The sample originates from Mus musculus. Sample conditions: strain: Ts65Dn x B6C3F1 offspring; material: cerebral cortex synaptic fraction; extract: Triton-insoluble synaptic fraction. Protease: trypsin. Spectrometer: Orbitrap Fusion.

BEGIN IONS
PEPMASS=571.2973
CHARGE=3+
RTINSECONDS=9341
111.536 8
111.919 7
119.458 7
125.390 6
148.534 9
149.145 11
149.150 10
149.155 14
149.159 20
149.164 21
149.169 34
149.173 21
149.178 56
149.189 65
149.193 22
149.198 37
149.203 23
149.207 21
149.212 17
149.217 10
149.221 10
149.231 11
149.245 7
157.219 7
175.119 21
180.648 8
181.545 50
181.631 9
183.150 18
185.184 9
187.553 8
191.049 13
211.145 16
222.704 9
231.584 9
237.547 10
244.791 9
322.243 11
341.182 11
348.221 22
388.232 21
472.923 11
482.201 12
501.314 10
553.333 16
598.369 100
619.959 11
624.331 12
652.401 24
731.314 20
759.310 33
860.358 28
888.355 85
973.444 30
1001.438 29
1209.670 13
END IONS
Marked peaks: y1 +R = 175.119, y3 +VN = 388.232, y4 +L = 501.314, y5 +P = 598.369, b6 = 759.310, b7 +E = 888.355, b8 +L = 1001.438, b4-NH3 = 482.201, a6 = 731.314, a7 = 860.358, a8 = 973.444
Sequences that fit:
1) [Acetyl]-GNREMEELIPLVNR | 0.99
PTMs: acetylation on the N-terminus
Calculated mass: 1710.8723 Da
Explained intensity: 34%
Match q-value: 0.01
From protein: Dynamin-3 (Dnm3, Q8BZ98)
Residues: 2-15
Taxon: Mus musculus